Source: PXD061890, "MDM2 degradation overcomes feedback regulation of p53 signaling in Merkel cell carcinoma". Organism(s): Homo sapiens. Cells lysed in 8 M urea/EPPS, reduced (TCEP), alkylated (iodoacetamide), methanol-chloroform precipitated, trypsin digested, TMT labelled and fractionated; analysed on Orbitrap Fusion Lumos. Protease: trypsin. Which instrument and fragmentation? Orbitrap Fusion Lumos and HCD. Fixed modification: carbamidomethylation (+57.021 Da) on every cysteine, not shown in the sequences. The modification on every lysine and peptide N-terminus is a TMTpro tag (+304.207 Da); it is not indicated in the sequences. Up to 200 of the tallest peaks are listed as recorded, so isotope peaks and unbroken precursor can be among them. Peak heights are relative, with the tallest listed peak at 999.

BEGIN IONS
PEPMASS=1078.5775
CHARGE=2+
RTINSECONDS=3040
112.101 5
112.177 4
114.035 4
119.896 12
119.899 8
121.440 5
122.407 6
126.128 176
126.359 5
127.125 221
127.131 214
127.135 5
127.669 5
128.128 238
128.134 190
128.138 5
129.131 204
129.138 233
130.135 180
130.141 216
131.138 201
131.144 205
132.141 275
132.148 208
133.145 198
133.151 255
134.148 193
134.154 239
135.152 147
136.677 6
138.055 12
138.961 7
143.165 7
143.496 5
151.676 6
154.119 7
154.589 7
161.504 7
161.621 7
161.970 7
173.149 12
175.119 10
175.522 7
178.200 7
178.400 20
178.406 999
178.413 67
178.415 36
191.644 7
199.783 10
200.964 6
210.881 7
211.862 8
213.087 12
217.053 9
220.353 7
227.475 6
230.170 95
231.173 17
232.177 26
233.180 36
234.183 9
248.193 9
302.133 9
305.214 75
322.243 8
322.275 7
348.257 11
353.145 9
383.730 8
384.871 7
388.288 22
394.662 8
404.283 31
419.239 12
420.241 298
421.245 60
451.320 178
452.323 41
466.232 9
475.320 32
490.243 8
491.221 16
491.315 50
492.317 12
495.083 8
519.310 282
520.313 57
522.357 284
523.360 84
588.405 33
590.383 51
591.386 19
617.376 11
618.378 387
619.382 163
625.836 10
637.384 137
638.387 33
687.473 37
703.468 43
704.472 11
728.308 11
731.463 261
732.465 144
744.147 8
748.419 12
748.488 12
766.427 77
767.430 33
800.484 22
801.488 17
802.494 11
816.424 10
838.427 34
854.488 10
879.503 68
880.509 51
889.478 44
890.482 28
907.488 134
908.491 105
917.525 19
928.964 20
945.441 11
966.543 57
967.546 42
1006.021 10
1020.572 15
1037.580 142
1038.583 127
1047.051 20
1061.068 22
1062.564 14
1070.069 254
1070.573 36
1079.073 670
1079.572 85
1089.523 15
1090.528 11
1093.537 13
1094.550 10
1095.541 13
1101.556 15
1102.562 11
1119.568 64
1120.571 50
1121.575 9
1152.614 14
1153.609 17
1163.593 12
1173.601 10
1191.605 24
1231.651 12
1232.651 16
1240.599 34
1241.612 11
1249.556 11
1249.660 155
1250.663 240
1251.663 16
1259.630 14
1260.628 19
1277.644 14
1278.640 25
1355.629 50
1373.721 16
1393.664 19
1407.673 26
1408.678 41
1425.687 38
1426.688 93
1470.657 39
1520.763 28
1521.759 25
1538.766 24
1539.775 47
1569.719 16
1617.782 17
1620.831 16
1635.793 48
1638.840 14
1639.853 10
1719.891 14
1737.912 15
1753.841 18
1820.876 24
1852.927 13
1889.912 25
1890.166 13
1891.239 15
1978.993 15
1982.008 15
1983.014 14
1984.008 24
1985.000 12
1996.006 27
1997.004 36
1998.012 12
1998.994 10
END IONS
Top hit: DVVICP(ox)DASLEDAK
Match confidence: 0.35
Precursor neutral mass: 2155.140 Da
Peak labels:
m/z 126.128: reporter
m/z 127.125: reporter
m/z 127.131: reporter
m/z 127.135: reporter
m/z 128.128: reporter
m/z 128.134: reporter
m/z 128.138: reporter
m/z 129.131: reporter
m/z 129.138: reporter
m/z 130.135: reporter
m/z 130.141: reporter
m/z 131.138: reporter
m/z 131.144: reporter
m/z 132.141: reporter
m/z 132.148: reporter
m/z 133.145: reporter
m/z 133.151: reporter
m/z 134.148: reporter
m/z 134.154: reporter
m/z 135.152: reporter
m/z 305.214: intact tag
m/z 420.241: b1
m/z 421.245: b1 M+1
m/z 451.320: y1
m/z 452.323: y1 M+1
m/z 491.315: a2
m/z 492.317: a2 M+1
m/z 519.310: b2
m/z 520.313: b2 M+1
m/z 522.357: y2
m/z 523.360: y2 M+1
m/z 590.383: a3
m/z 591.386: a3 M+1
m/z 618.378: b3
m/z 619.382: b3 M+1
m/z 637.384: y3
m/z 638.387: y3 M+1
m/z 703.468: a4
m/z 704.472: a4 M+1
m/z 731.463: b4
m/z 732.465: b4 M+1
m/z 748.419: y4-H2O
m/z 766.427: y4
m/z 767.430: y4 M+1
m/z 879.503: y5
m/z 880.509: y5 M+1
m/z 966.543: y6
m/z 967.546: y6 M+1
m/z 1037.580: y7
m/z 1038.583: y7 M+1
m/z 1070.069: precursor-NH3(2+)
m/z 1070.573: precursor-NH3(2+) M+1
m/z 1101.556: b7-H2O
m/z 1102.562: b7-H2O M+1
m/z 1119.568: b7
m/z 1120.571: b7 M+1
m/z 1121.575: b7 M+2
m/z 1152.614: y8
m/z 1153.609: y8 M+1
m/z 1259.630: b9-H2O
m/z 1260.628: b9-H2O M+1
m/z 1277.644: b9
m/z 1407.673: y10-H2O
m/z 1408.678: y10-H2O M+1
m/z 1425.687: y10
m/z 1520.763: y11-H2O
m/z 1521.759: y11-H2O M+1
m/z 1538.766: y11
m/z 1719.891: y13-NH3